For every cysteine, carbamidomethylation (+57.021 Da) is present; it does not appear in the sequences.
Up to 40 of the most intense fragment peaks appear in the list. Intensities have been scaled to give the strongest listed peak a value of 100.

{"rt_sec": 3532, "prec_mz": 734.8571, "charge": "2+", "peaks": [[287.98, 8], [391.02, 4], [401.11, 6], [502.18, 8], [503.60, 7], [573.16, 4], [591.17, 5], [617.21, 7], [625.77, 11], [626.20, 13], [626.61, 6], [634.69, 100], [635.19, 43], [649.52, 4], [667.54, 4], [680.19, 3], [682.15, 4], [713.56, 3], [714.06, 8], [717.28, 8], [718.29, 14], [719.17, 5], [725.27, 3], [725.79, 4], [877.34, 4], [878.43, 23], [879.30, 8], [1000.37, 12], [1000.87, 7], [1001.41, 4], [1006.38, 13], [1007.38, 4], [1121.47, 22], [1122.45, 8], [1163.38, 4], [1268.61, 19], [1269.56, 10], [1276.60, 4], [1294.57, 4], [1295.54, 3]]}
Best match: TVFDQCTDTIIR (confidence 99%)
Monoisotopic mass: 1467.7028 Da
Intensity explained: 70%
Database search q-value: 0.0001
Matched peaks: [(634.69, "y10++"), (878.43, "y7"), (1121.47, "y9"), (1268.61, "y10"), (718.29, "y6"), (1006.38, "y8"), (625.77, "y10-H2O++"), (1269.56, "y10 iso1"), (287.98, "y2"), (1122.45, "y9 iso1"), (502.18, "y4"), (879.30, "y7 iso1"), (503.60, "y8++"), (617.21, "y5"), (401.11, "y3"), (591.17, "b5"), (719.17, "y6 iso1"), (725.79, "parent-H2O++"), (573.16, "b5-H2O"), (1163.38, "b10-H2O"), (1276.60, "b11-H2O"), (1294.57, "b11"), (1007.38, "y8 iso1"), (1295.54, "b11 iso1")]

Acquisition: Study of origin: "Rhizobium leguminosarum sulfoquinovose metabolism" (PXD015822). The biological material was derived from Rhizobium cf. leguminosarum. The study examines how Rhizobium leguminosarum metabolises sulfoquinovose by comparing whole-cell proteomes of cultures grown with and without sulfoquinovose. Five biological replicates per growth condition were analysed by label-free quantification. Sample details: material: whole cell lysate; treatment: sulfoquinovose. The digest was prepared with trypsin. Which instrument and fragmentation? LTQ Orbitrap Elite and CID. Low-resolution MS/MS; allow 0.5 m/z on fragment masses.